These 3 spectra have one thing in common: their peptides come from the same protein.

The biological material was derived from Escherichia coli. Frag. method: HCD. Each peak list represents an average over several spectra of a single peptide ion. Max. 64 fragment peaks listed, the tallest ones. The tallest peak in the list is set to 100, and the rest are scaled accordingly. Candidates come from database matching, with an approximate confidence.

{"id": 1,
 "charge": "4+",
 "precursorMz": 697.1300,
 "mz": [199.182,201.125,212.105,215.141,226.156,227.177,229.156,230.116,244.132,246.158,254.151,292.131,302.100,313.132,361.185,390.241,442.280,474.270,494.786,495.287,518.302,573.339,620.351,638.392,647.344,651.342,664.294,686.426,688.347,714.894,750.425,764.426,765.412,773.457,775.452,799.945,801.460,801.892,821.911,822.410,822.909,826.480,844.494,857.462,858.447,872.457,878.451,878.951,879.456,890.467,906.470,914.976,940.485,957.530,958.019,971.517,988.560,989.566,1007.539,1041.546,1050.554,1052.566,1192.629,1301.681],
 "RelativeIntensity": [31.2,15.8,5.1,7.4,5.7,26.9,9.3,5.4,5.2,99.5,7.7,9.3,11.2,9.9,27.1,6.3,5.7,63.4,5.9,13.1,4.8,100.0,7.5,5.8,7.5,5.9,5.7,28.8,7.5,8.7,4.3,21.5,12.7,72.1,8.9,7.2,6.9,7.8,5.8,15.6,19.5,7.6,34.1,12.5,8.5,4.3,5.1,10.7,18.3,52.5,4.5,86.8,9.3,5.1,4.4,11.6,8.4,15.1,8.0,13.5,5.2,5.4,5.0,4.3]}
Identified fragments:
246.158 y(2)
361.185 y(3)
474.270 y(4)
573.339 y(5)
686.426 y(6)
773.457 y(7)
844.494 y(8)
227.177 b(2)
390.241 b(3)
518.302 b(4)
647.344 b(5)
890.467 b(7)
714.894 b(12)++
764.426 b(13)++
799.945 b(14)++
857.462 b(15)++
914.976 b(16)++
971.517 b(17)++
1050.554 b(19)++
826.480 y(8)-H2O
872.457 b(7)-H2O
906.470 b(16)-NH3++
1041.546 b(19)-H2O++
199.182 a(2)
201.125 int(SL)
226.156 int(PK)
244.132 int(KD)
292.131 int(YQ)
302.100 int(ADD)
638.392 int(PKIEAV)
First choice: ILYQEKDPKIEAVADDLASLVLDAR
Estimated confidence: confident

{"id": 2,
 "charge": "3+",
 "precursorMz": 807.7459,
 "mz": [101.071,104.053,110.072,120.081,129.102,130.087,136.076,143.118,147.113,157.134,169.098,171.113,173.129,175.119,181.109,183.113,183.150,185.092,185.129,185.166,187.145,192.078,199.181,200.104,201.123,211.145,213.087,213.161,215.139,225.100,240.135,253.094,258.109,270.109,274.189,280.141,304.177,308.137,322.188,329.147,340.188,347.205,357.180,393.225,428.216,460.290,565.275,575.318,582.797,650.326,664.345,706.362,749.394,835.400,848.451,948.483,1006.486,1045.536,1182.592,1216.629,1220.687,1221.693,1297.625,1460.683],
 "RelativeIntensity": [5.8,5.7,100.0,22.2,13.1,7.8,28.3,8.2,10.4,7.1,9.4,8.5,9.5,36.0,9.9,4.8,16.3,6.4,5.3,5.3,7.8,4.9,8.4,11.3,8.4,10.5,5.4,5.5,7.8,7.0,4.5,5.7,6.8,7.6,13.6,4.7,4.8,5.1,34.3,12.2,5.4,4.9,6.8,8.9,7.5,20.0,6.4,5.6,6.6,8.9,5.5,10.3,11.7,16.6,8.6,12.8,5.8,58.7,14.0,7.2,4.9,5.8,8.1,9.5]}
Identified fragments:
175.119 y(1)
347.205 y(3)
460.290 y(4)
575.318 y(5)
706.362 y(6)
835.400 y(7)
948.483 y(8)
1045.536 y(9)
1182.592 y(10)
1297.625 y(11)
1460.683 y(12)
185.129 b(2)
322.188 b(3)
393.225 b(4)
650.326 b(6)
749.394 b(7)
582.797 y(10)-H2O++
1006.486 y(17)-NH3++
304.177 b(3)-H2O
157.134 a(2)
183.150 int(PL-CO)
185.166 int(VL-CO)
187.145 int(LT-CO)
200.104 int(AQ)
211.145 int(PL)
213.161 int(VL)
215.139 int(LT)
225.100 int(DH-CO)
253.094 int(DH)
258.109 int(QE)
280.141 int(AHA)
329.147 int(AQE)
340.188 int(PLE)
357.180 int(QEV)
428.216 int(AQEV)
101.071 imm(Q)
104.053 imm(M)
110.072 imm(H)
136.076 imm(Y)
First choice: IAHAQEVVLYDHPLEMDLTAR
Estimated confidence: confident

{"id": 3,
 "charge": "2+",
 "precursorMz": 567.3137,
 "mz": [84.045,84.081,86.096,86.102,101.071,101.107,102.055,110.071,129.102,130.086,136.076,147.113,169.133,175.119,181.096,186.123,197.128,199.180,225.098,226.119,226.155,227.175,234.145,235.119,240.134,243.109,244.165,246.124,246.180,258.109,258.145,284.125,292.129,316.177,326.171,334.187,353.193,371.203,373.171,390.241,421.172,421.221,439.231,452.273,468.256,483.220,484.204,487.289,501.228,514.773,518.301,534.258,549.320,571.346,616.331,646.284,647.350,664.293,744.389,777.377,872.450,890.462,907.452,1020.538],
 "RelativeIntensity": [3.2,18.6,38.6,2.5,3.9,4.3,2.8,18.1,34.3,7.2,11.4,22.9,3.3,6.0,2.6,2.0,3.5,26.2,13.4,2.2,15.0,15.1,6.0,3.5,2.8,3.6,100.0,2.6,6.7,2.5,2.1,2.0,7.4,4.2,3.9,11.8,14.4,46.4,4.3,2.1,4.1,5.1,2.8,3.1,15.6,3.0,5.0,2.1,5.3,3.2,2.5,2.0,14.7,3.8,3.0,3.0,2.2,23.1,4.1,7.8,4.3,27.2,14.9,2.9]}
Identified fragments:
147.113 y(1)
244.165 y(2)
487.289 y(4)
616.331 y(5)
744.389 y(6)
907.452 y(7)
1020.538 y(8)
227.175 b(2)
390.241 b(3)
518.301 b(4)
890.462 b(7)
129.102 y(1)-H2O
130.086 y(1)-NH3
226.155 y(2)-H2O
872.450 b(7)-H2O
199.180 a(2)
240.134 int(EK-H2O)
258.109 int(QE)
258.145 int(EK)
292.129 int(YQ)
373.171 int(EKD)
421.172 int(YQE)
501.228 int(QEKD)
534.258 int(LYQE)
84.045 imm(E-H2O)
84.081 imm(K-NH3)
86.096 imm(L/I)
101.071 imm(Q)
101.107 imm(K)
102.055 imm(E)
136.076 imm(Y)
First choice: ILYQEKDPK
Estimated confidence: confident

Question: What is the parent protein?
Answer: Protein FdhE (fdhE, P13024).

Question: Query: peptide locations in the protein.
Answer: IAHAQEVVLYDHPLEMDLTAR (60-80), ILYQEKDPK (264-272), ILYQEKDPKIEAVADDLASLVLDAR (264-288).

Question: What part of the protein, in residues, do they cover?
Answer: 15% coverage, from 46 of 309 residues.